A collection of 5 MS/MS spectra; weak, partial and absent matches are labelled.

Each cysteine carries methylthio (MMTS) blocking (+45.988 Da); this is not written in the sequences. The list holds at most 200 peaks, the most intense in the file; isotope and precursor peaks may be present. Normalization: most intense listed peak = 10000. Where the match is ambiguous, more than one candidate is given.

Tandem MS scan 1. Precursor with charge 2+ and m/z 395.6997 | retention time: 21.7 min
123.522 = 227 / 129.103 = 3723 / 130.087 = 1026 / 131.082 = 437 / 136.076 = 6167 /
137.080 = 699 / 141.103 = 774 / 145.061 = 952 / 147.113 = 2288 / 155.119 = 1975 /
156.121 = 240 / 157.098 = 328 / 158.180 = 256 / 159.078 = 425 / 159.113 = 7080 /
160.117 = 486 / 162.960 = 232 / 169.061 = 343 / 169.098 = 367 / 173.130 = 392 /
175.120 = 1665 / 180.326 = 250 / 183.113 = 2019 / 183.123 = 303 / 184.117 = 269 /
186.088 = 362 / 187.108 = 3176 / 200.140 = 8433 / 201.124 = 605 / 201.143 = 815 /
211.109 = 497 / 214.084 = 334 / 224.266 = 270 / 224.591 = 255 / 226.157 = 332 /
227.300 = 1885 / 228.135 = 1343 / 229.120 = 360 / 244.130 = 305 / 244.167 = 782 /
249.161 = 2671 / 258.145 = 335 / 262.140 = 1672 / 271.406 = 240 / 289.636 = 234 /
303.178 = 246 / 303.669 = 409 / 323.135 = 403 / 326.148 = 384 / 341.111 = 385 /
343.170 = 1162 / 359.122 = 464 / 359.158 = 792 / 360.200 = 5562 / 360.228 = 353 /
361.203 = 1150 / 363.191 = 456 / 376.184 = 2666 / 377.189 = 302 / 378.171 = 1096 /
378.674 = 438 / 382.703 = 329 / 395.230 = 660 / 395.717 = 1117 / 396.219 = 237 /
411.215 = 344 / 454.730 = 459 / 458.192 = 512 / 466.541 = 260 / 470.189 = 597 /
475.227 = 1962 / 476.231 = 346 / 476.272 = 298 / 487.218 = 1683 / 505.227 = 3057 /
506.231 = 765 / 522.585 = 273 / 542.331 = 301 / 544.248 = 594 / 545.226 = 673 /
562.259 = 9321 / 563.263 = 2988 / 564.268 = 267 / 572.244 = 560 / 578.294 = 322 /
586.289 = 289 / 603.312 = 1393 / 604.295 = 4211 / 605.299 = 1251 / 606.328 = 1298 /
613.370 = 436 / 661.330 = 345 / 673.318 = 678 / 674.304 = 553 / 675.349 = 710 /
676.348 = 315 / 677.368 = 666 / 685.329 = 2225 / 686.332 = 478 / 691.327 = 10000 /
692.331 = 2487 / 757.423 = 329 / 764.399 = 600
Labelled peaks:
  147.113 y1
  262.140 y2
  376.184 y3
  505.227 y4
  604.295 y5
  691.327 y6
  187.108 b2
  129.103 y1-H2O
  130.087 y1-NH3
  244.130 y2-H2O
  359.158 y3-NH3
  487.218 y4-H2O
  586.289 y5-H2O
  673.318 y6-H2O
  674.304 y6-NH3
  169.098 b2-H2O
  159.113 a2
  341.111 int END-H2O
  359.122 int END
  458.192 int VEND
  160.117 a2 13C
  377.189 y3 13C
  506.231 y4 13C
  605.299 y5 13C
  692.331 y6 13C
Candidates, best first:
1. VSVENDK | 99%
Modifications: none | Monoisotopic mass: 789.3868 Da | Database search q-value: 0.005 | Precursor neutral mass: 789.385 Da | Order taken from the database: none

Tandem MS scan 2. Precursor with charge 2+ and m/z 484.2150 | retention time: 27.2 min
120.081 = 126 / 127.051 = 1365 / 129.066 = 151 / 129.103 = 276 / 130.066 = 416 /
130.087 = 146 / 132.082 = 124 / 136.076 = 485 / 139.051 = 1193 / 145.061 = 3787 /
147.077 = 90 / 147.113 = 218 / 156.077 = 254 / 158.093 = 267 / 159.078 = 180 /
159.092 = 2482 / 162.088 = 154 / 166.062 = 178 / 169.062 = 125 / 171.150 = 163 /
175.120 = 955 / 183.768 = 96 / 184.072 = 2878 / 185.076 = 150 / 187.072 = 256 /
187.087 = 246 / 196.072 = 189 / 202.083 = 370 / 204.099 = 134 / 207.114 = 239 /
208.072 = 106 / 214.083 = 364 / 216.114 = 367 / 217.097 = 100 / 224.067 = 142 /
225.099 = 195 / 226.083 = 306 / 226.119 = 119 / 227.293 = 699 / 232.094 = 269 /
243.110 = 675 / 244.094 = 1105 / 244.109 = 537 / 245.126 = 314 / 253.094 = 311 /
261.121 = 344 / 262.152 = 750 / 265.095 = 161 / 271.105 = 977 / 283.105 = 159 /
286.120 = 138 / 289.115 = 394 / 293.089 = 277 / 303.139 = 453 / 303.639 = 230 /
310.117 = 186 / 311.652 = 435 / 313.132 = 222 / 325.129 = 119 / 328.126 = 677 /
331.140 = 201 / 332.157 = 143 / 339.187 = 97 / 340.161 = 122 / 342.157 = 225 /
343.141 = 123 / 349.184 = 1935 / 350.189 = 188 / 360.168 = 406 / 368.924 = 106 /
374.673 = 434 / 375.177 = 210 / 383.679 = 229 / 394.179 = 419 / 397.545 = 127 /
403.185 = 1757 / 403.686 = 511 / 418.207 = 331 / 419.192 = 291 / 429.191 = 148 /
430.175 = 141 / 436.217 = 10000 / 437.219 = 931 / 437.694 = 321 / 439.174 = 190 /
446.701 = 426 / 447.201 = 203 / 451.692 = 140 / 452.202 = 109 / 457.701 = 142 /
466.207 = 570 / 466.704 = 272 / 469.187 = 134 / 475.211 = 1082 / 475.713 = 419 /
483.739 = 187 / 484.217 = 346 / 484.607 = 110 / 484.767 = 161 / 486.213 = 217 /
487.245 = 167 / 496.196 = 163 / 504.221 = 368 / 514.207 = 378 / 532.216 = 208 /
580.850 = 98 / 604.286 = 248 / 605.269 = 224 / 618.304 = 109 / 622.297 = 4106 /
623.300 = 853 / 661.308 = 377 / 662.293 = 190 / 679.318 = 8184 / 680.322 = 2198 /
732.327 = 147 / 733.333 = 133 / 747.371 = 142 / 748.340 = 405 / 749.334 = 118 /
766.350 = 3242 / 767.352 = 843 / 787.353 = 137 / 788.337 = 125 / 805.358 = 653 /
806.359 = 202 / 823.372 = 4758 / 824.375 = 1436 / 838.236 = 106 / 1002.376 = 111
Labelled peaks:
  175.120 y1
  262.152 y2
  349.184 y3
  436.217 y4
  622.297 y5
  311.652 y5++
  679.318 y6
  340.161 y6++
  289.115 b3
  532.216 b5
  158.093 y1-NH3
  245.126 y2-NH3
  332.157 y3-NH3
  418.207 y4-H2O
  419.192 y4-NH3
  604.286 y5-H2O
  605.269 y5-NH3
  303.139 y5-NH3++
  661.308 y6-H2O
  662.293 y6-NH3
  271.105 b3-H2O
  328.126 b4-H2O
  514.207 b5-H2O
  147.077 a2
  261.121 a3
  504.221 a5
  475.211 prec-H2O++
  484.217 prec++
  184.072 int SN-H2O
  202.083 int SN
  216.114 int GW-CO
  244.109 int GW
  313.132 int GWS-H2O
  331.140 int GWS
  159.092 imm. W
  185.076 int SN-H2O 13C
  303.639 y5-NH3++ 13C
  350.189 y3 13C
  437.219 y4 13C
  475.713 prec-H2O++ 13C
  623.300 y5 13C
  680.322 y6 13C
Candidates, best first:
1. SSNGWSSSR | 60%
2. SNSWGSSSR | 5%
3. something else | 35%
Precursor neutral mass: 966.415 Da

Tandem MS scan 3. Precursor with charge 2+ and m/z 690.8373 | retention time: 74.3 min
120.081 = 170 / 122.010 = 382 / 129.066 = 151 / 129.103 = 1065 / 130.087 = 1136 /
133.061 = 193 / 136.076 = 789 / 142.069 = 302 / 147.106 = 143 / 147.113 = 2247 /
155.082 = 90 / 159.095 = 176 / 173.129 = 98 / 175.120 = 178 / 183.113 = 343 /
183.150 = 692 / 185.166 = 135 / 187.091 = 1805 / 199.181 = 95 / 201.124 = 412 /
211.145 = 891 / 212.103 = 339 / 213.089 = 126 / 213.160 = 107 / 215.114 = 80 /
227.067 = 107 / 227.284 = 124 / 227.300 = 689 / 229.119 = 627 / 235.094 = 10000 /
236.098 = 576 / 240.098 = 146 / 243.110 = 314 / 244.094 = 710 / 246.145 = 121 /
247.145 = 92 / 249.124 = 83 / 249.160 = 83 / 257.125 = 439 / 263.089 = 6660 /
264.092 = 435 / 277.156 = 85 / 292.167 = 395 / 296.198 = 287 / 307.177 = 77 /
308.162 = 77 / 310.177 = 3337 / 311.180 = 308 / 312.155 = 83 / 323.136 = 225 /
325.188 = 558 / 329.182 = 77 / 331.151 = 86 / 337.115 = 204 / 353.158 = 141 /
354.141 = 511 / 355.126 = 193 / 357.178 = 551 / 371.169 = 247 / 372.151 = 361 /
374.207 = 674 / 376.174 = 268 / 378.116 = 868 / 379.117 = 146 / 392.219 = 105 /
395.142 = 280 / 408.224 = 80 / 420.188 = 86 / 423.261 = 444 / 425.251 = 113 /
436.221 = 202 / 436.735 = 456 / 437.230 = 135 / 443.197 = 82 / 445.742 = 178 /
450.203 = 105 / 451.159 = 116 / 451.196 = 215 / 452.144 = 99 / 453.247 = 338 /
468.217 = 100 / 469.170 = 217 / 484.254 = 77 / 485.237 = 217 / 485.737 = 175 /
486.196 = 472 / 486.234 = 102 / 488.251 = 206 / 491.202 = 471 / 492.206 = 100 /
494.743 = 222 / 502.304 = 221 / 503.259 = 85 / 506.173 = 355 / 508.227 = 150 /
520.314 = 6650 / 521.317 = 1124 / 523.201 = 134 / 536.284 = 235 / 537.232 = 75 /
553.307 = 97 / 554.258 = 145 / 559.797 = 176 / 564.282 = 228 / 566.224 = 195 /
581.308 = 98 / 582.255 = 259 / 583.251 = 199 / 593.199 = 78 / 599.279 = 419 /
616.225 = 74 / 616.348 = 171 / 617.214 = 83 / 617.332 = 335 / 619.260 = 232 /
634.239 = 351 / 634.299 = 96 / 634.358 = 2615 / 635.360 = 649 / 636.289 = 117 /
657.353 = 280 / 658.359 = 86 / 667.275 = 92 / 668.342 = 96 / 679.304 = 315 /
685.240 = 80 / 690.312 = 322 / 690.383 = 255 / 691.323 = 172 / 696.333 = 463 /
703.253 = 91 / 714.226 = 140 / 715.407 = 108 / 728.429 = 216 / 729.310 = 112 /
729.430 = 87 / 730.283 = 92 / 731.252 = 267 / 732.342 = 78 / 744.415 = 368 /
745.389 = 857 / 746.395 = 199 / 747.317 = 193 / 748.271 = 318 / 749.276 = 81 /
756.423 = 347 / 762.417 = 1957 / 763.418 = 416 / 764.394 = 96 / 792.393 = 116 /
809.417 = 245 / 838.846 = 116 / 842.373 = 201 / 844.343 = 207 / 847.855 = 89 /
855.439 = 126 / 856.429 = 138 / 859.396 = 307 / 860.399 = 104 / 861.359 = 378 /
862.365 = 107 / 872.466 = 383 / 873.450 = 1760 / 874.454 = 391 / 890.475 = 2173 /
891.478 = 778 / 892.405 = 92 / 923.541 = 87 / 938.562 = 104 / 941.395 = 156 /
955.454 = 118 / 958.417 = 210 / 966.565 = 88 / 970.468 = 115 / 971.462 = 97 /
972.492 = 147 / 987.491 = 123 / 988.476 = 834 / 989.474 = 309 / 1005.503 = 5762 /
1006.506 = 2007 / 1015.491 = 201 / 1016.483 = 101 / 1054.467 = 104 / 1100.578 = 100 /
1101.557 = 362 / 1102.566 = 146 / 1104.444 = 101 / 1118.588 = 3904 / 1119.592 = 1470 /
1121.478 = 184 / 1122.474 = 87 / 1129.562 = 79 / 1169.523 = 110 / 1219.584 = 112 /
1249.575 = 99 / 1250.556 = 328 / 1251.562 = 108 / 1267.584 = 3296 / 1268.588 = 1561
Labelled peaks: none made
Candidates, best first: no confident match
Precursor neutral mass: 1379.660 Da

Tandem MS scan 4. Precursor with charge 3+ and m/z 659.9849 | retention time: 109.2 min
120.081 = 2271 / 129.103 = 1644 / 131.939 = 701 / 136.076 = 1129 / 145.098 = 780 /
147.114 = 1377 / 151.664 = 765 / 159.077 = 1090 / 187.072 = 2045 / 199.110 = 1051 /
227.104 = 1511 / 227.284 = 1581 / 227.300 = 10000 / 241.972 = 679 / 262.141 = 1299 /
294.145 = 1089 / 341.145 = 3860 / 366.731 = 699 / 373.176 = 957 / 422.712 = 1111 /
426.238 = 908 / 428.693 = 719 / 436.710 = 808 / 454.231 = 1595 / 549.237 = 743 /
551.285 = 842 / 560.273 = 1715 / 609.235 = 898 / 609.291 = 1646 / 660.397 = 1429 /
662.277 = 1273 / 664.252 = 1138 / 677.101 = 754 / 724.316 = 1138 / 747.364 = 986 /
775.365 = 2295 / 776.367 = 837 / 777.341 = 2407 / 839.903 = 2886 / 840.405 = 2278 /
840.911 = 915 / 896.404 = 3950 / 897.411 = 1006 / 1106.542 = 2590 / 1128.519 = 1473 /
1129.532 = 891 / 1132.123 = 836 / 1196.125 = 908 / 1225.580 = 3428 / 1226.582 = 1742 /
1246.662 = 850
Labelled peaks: none made
Candidates, best first: unassigned
Precursor neutral mass: 1976.933 Da

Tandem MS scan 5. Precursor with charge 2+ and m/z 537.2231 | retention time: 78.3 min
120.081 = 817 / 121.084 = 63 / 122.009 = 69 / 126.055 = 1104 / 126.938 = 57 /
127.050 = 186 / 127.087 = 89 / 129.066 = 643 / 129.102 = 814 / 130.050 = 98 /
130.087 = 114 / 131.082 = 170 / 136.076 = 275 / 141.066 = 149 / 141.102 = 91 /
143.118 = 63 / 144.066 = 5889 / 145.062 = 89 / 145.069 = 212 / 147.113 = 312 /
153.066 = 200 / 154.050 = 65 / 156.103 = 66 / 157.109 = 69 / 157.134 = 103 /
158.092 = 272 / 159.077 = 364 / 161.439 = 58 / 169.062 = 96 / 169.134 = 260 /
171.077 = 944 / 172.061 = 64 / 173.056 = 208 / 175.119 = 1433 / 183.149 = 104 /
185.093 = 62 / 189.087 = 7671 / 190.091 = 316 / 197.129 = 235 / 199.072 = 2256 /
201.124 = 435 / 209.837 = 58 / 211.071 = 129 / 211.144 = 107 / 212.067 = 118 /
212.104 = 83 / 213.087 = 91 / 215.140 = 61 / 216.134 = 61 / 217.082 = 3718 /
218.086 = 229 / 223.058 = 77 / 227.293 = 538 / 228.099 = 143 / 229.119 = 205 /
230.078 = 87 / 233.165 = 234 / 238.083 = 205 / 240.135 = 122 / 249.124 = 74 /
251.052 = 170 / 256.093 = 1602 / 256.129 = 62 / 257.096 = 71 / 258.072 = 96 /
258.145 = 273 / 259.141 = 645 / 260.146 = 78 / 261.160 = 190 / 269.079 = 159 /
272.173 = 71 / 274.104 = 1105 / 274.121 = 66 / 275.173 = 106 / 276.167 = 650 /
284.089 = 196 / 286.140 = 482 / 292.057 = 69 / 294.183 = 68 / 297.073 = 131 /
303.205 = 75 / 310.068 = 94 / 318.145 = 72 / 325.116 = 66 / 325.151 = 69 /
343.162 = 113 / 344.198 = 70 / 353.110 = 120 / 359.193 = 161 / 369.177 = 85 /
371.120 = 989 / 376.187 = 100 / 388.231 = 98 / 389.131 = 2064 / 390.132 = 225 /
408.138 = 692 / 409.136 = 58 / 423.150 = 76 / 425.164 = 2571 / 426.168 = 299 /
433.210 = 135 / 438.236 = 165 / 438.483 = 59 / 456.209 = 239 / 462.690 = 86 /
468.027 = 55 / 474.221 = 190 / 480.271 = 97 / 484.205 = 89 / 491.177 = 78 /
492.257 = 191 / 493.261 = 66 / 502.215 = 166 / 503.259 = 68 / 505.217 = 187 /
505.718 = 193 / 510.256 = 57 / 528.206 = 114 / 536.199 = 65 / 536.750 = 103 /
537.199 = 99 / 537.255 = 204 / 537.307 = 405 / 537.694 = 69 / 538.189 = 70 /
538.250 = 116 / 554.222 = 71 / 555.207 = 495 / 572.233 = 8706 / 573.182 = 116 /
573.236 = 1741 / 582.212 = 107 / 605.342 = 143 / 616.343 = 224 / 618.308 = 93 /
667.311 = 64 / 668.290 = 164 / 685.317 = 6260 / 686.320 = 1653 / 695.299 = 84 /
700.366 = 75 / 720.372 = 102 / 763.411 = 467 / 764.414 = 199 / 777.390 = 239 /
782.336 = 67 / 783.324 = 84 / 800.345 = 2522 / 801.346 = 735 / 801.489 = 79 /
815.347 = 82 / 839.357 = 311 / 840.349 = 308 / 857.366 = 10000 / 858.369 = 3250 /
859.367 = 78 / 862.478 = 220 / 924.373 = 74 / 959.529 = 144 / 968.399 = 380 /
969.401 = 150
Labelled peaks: none made
Candidates, best first: unassigned
Precursor neutral mass: 1072.432 Da

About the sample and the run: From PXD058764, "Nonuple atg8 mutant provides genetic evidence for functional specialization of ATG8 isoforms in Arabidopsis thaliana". The sample originates from Arabidopsis thaliana. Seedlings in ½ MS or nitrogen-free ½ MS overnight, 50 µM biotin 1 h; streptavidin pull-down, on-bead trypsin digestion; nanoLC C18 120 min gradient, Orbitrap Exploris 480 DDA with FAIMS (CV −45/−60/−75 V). Sample details: strain: Col-0; material: seedlings, 7-day-old; extract: streptavidin pull-down of biotinylated proteins, on-bead trypsin digest. The protein sample was treated with trypsin for digestion. The fragmentation method was HCD, and the measurements were made on Orbitrap Exploris 480.